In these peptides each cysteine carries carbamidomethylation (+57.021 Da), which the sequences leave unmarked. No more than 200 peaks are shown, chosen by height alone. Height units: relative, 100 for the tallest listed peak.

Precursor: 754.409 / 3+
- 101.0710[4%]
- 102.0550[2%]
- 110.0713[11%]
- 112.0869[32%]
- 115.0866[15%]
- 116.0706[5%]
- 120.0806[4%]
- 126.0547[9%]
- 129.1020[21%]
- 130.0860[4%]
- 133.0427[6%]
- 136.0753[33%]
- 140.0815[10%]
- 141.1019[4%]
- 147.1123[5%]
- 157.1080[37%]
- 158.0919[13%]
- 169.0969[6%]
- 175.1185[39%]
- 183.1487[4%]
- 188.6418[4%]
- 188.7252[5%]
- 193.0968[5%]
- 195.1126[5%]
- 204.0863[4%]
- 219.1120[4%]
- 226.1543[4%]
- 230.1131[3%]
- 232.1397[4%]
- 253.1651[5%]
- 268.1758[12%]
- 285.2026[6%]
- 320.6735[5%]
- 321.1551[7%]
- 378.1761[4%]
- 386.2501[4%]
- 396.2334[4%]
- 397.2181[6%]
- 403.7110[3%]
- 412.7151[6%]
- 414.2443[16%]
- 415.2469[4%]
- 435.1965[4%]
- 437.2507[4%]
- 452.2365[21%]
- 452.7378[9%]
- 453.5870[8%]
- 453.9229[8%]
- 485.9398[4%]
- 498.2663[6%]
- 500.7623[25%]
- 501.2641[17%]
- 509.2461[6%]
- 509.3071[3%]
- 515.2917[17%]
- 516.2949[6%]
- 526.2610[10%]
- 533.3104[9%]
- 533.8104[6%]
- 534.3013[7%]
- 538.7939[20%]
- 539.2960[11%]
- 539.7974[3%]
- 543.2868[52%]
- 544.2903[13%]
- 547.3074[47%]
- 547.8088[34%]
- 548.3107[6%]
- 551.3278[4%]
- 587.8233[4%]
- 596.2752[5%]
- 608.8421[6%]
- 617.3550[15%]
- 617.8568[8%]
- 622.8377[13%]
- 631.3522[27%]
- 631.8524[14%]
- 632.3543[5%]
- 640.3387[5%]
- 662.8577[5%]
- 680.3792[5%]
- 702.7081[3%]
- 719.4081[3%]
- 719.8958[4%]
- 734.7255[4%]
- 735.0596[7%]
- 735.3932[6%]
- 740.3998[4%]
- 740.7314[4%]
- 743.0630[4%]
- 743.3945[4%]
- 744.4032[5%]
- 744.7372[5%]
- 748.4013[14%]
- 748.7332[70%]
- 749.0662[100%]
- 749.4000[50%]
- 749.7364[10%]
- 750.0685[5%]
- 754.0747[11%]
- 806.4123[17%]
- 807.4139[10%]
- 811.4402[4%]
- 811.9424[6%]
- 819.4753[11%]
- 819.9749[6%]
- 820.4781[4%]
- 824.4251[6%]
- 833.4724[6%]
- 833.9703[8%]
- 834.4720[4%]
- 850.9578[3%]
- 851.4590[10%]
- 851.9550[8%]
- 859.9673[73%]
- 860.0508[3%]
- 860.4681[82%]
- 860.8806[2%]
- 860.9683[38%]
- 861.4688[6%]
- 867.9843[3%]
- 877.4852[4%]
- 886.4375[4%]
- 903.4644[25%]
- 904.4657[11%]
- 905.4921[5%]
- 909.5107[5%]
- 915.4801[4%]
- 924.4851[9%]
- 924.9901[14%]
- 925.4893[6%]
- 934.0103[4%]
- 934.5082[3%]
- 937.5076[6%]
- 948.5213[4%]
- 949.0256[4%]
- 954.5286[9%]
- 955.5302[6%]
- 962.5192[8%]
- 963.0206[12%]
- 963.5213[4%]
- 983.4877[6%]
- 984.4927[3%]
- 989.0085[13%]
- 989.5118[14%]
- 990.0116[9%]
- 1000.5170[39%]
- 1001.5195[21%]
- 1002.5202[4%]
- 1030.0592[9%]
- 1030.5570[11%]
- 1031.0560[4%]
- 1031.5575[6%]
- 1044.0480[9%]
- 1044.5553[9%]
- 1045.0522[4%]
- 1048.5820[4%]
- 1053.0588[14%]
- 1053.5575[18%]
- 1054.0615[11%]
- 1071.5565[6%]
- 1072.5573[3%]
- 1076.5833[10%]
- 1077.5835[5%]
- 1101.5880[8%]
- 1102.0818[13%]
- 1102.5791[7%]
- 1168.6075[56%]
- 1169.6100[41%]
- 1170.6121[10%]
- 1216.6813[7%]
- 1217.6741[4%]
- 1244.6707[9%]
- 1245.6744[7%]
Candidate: RKEEPPSLRPAPPPISGGGYR
ID confidence: 99%
Molecular formula: C100H161N31O29; Monoisotopic mass: 2260.2076 Da; Intensity explained: 79%; Cleavages seen: 18 of 20; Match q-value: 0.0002; Observed mass: 2260.205 Da
Peak annotations:
parent-NH3^3 isotope	749.0662
y17^2 isotope	860.4681
y17^2	859.9673
parent-NH3^3	748.7332
y12	1168.6075
b4	543.2868
parent-NH3^3 2nd isotope	749.4000
b9^2	547.3074
y12 isotope	1169.6100
y1	175.1185
y10	1000.5170
y17^2 2nd isotope	860.9683
y1-H2O	157.1080
b9^2 isotope	547.8088
imm. Y	136.0753
imm. R-NH3	112.0869
b11^2	631.3522
y10^2	500.7623
y9	903.4644
y9^2	452.2365
y10 isotope	1001.5195
b9-NH3^2	538.7939
y20^2 isotope	1053.5575
a4	515.2917
y10^2 isotope	501.2641
y8	806.4123
b3	414.2443
b11^2 isotope	631.8524
y19^2 isotope	989.5118
y20^2	1053.0588
parent-H2O^3	748.4013
y18^2 isotope	924.9901
y19^2	989.0085
y1-NH3	158.0919
b4 isotope	544.2903
b11-NH3^2	622.8377
b2-NH3	268.1758
b19^2 isotope	963.0206
b9-NH3^2 isotope	539.2960
y9 isotope	904.4657
y20^2 2nd isotope	1054.0615
y12 2nd isotope	1170.6121
y8 isotope	807.4139
parent-NH3^3 3rd isotope	749.7364
y17-NH3^2	851.4590
b9-NH3	1076.5833
b4-NH3	526.2610
b20^2 isotope	1044.5553
b11-NH3	1244.6707
y9^2 isotope	452.7378
y18^2	924.4851
y19^2 2nd isotope	990.0116
b20^2	1044.0480
b19^2	962.5192
y17-NH3^2 isotope	851.9550
b15^2 isotope	833.9703
y2-NH3	321.1551
b11-NH3 isotope	1245.6744
b2	285.2026
y17^2 3rd isotope	861.4688
PA internal	169.0969
y11	1071.5565
y10-NH3	983.4877
b7^2	412.7151
b8	937.5076
y18^2 2nd isotope	925.4893
y16^2 isotope	811.9424
b3-NH3	397.2181
y5	509.2461
b7	824.4251
b15^2	833.4724
b9^2 2nd isotope	548.3107
a4 isotope	516.2949
b5	640.3387
b9-NH3 isotope	1077.5835
b5^2	320.6735
y13^2	662.8577
y6	596.2752
a8	909.5107
b11^2 2nd isotope	632.3543
b17^2	905.4921
PP internal	195.1126
PA-CO internal	141.1019
PPSLR internal	551.3278
b19^2 2nd isotope	963.5213
y4-NH3	435.1965
y9-NH3	886.4375
y3-NH3	378.1761
y10 2nd isotope	1002.5202
a3	386.2501
b20^2 2nd isotope	1045.0522
b15^2 2nd isotope	834.4720
b3-H2O	396.2334
b13-NH3^2	719.8958
y18-H2O^2	915.4801
b3 isotope	415.2469
y16^2	811.4402
b18^2	934.0103
y8^2	403.7110
y11 isotope	1072.5573
b9-NH3^2 2nd isotope	539.7974
b18^2 isotope	934.5082
b16-H2O^2	867.9843
y17-H2O^2	850.9578
y10-NH3 isotope	984.4927
imm. E	102.0550

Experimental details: Organism(s): Rattus norvegicus. Sample details: method: nanoLC-MS/MS, data-dependent acquisition, label-free. Protease: trypsin.